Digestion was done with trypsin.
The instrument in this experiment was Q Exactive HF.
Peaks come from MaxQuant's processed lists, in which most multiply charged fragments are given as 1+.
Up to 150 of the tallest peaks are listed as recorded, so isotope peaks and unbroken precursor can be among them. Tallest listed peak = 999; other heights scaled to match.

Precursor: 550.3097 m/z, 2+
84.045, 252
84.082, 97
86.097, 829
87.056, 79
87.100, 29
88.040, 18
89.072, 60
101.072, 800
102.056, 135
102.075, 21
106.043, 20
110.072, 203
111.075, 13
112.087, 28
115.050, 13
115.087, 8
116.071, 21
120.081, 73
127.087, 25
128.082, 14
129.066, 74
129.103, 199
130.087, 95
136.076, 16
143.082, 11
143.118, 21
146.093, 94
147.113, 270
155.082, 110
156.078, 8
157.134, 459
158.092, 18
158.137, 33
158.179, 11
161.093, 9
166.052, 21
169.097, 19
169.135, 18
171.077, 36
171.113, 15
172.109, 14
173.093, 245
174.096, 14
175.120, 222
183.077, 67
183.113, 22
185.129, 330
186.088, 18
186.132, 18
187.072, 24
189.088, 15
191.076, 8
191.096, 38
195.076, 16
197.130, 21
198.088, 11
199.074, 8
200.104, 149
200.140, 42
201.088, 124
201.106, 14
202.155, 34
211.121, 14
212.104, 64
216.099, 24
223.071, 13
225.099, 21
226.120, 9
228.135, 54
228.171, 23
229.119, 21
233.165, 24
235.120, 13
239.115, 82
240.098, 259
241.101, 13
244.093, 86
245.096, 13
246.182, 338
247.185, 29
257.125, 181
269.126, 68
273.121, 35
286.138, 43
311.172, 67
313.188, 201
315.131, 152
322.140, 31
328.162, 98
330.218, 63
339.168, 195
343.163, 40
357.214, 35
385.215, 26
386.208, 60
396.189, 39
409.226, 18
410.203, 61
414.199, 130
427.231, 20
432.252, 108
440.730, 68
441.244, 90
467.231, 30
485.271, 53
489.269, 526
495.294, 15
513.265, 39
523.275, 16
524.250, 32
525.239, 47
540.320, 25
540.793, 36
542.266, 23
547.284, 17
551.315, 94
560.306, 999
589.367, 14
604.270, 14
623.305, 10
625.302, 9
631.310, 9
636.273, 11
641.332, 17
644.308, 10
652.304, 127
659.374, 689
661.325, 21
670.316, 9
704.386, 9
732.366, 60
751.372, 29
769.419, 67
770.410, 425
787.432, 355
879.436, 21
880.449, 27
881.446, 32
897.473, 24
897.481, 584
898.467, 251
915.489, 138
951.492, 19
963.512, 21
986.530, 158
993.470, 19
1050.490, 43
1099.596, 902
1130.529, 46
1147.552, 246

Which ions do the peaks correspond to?
84.045  immonium E-H2O
84.082  immonium K-NH3
86.097  immonium L/I
87.056  int. GG-CO
87.100  immonium L/I M+1
101.072  immonium Q
102.056  immonium E
102.075  immonium Q M+1
115.050  int. GG
129.066  int. AG
129.103  y1-H2O
130.087  y1-NH3
143.118  int. VA-CO
147.113  y1
157.134  a2
158.137  a2 M+1
171.113  int. VA
172.109  int. AQ-CO
185.129  b2
186.088  int. AGG
186.132  b2 M+1
187.072  int. GE
200.104  int. AQ
200.140  int. QV-CO
201.106  int. AQ M+1
228.135  int. QV
228.171  y2-H2O
229.119  int. EV
244.093  int. GGE
245.096  int. GGE M+1
246.182  y2
247.185  y2 M+1
257.125  int. QQ
286.138  int. GEV
313.188  b3
315.131  int. AGGE
328.162  int. AQQ
343.163  int. GGEV
357.214  y3-H2O
385.215  y8-H2O++
427.231  int. AQQV
432.252  y4
441.244  b4
489.269  y5
540.320  b5
560.306  y6
659.374  y7
769.419  y8-H2O
770.410  y8-NH3
787.432  y8
897.481  y9-H2O
898.467  y9-NH3
915.489  y9
986.530  y10

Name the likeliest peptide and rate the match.
LAQQVAGGEVK - very high, 99%

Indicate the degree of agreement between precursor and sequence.
The calculated m/z equals 550.3089; accordingly, the error equals +1.4 ppm.

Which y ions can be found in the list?
y1, y2, y4, y5, y6, y7, y8, y9 and y10.

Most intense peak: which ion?
The peak at m/z 560.306 is the ion y6, which here means the last 6 residues (AGGEVK), charge 1+.

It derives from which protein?
Leupeptin-inactivating enzyme 1 (lieA2, A0ABY3ZF77), residues 239 to 249.